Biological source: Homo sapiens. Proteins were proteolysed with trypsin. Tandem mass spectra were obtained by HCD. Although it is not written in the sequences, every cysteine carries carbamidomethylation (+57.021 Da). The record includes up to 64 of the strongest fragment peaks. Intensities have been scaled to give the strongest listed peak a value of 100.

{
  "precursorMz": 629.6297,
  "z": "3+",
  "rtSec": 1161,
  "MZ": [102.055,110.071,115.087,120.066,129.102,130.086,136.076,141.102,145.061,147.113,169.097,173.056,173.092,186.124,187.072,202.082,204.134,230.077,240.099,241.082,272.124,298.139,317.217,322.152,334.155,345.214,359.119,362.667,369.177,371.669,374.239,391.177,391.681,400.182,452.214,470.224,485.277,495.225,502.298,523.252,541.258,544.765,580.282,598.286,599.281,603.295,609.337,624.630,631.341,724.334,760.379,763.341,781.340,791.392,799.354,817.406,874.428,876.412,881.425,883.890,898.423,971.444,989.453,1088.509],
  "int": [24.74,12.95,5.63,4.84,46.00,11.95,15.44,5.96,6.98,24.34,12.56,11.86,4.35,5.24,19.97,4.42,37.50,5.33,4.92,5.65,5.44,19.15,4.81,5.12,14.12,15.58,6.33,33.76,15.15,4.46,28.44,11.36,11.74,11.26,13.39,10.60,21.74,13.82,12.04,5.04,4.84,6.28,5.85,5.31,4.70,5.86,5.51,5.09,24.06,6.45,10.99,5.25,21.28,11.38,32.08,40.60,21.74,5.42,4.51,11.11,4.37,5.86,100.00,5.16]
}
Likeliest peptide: PAEATAGSGGVN(+0.98)GGEEQGLGK
Certainty: 99%
Theoretical neutral mass: 1885.8654 Da
Precursor mass error: +1.0 ppm
Matched intensity: 75%
Species: Homo sapiens
Observed mass: 1885.867 Da
Fragment annotation:
102.055  E immonium
129.102  y(1)-H2O
130.086  y(1)-NH3
141.102  a(2)
145.061  GS internal
147.113  y(1)
169.097  b(2)
173.056  N(+0.98)G internal
173.092  AT internal
186.124  y(2)-H2O
187.072  GE internal
202.082  GSG internal
204.134  y(2)
230.077  N(+0.98)GG internal
272.124  AEA internal
298.139  b(3)
317.217  y(3)
359.119  N(+0.98)GGE internal
369.177  b(4)
374.239  y(4)
452.214  b(5)-H2O
470.224  b(5)
485.277  y(5)-NH3
495.225  y(10)++
502.298  y(5)
523.252  b(6)-H2O
541.258  b(6)
544.765  y(11)++
598.286  b(7)
631.341  y(6)
724.334  b(9)-H2O
760.379  y(7)
781.340  b(10)-H2O
799.354  b(10)
817.406  y(8)
874.428  y(9)
898.423  b(11)
971.444  y(10)-H2O
989.453  y(10)
1088.509  y(11)